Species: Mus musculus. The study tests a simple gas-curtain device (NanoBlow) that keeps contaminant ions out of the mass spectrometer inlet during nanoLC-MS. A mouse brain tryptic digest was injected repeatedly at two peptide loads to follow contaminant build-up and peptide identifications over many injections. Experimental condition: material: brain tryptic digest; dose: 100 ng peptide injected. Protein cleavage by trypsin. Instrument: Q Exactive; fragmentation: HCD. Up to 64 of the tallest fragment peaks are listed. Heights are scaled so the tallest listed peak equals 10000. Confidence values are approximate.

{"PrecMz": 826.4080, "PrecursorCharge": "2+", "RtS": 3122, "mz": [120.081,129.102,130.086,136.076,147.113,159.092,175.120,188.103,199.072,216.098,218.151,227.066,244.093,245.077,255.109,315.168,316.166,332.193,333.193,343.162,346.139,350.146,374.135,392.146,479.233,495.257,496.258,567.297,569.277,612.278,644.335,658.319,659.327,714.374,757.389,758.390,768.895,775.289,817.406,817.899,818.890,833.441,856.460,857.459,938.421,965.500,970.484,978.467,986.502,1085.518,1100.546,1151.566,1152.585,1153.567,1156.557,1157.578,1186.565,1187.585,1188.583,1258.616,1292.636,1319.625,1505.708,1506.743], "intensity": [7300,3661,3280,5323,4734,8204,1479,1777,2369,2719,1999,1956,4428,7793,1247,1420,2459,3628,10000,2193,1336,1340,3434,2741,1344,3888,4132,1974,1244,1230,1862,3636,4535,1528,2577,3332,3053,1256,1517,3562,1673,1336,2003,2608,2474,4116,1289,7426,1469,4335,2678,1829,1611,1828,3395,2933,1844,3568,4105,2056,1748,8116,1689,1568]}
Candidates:
#1 DRDITLQQDAYWK (99%)
PTMs: none | Chemical formula: C73H110N20O24 | Protein: Microtubule-associated protein 1A (Map1a, Q9QYR6) | Residues: 1658-1670 | Measured neutral mass: 1650.801 Da
Peaks accounted for: y2 at 333.193, imm. W at 159.092, b11 at 1319.625, imm. Y at 136.076, y1 at 147.113, b9 at 1085.518, y3 at 496.258, y1-H2O at 129.102, p-NH3^2 at 817.899, b10 at 1156.557, y1-NH3 at 130.086, y12^2 at 768.895, y7 at 938.421, y2-NH3 at 316.166, y4 at 567.297, b12 at 1505.708, y9 at 1152.585, b6 at 714.374, p-H2O^2 at 817.406, y3-NH3 at 479.233, b8 at 970.484, b2-NH3 at 255.109
Another precursor seems to contribute: EDFASNEVVYYNAK, charge 2, m/z 824.89; its peaks: y2 at 218.151, b2 at 245.077, y3 at 332.193, b3 at 392.146, y4 at 495.257, y5 at 658.319, y6 at 757.389, y7 at 856.460